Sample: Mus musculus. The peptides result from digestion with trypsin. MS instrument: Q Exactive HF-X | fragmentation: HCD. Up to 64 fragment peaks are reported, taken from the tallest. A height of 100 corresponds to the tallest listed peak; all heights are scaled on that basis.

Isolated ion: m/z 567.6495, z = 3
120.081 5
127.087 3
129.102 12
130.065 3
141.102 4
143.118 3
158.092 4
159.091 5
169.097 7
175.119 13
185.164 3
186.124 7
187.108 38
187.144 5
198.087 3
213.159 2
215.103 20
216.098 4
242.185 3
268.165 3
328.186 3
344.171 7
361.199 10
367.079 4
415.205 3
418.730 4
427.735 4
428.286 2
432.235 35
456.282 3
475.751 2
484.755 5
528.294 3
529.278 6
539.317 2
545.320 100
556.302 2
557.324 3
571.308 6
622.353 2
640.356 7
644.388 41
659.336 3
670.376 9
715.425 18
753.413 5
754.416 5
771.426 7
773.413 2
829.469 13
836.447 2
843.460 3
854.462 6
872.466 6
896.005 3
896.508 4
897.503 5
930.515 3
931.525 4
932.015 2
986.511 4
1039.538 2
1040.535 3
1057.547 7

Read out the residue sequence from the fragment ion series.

Precursor neutral mass is 1699.927 Da (m/z 567.6495, charge state 3+).

y ladder, read from the C-terminal end, beginning with water plus a proton (19.018):
y1 175.119: +156.101 = R
y2 361.199: +186.080 = W
y3 432.235: +71.036 = A
y4 545.320: +113.085 = L/I
y5 644.388: +99.068 = V
y6 715.425: +71.037 = A
y7 829.469: +114.044 = N
y8 930.515: +101.046 = T
The gap from the last y ion to the whole peptide (MH+) is 770.42, which corresponds to an unresolved gap

b series, read from the N-terminus, beginning at a proton (1.007):
b2 215.103: +214.096 = a gap (could be D + V, in either order)
b3 328.186: +113.083 = L/I
b4 456.282: +128.096 = K
b5 571.308: +115.026 = D
b6 670.376: +99.068 = V
b7 771.426: +101.050 = T
b8 872.466: +101.040 = T
b9 986.511: +114.045 = N
b10 1057.547: +71.036 = A

Together the steps give {214.096}LKDVTTNAVLAWR, with each open stretch written as its mass. Read L as L or I.

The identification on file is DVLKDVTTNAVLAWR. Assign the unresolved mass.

214.096 Da is DV, whose residues add up to 214.095.
Its calculated mass is 1699.926 Da, and the precursor gives 1699.927.

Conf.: near certain, 99%
Identified fragments: 158.09 (y1-NH3+) | 159.09 (imm(W)) | 175.12 (y1+) | 185.16 (internal VL-CO) | 187.11 (a2+) | 198.09 (internal TN-H2O) | 213.16 (internal VL) | 215.10 (b2+) | 216.10 (internal TN) | 242.19 (internal LK) | 328.19 (b3+) | 344.17 (y2-NH3+) | 361.20 (y2+) | 415.21 (y3-NH3+) | 427.74 (b8-H2O++) | 428.29 (a4+) | 432.24 (y3+) | 456.28 (b4+) | 484.76 (b9-H2O++) | 528.29 (y4-NH3+) | 529.28 (b10++) | 545.32 (y4+) | 571.31 (b5+) | 644.39 (y5+) | 670.38 (b6+) | 715.43 (y6+) | 753.41 (b7-H2O+) | 771.43 (b7+) | 829.47 (y7+) | 854.46 (b8-H2O+) | 872.47 (b8+) | 930.52 (y8+) | 931.53 (y8+ isotope) | 986.51 (b9+) | 1039.54 (b10-H2O+) | 1040.54 (b10-H2O+ isotope) | 1057.55 (b10+)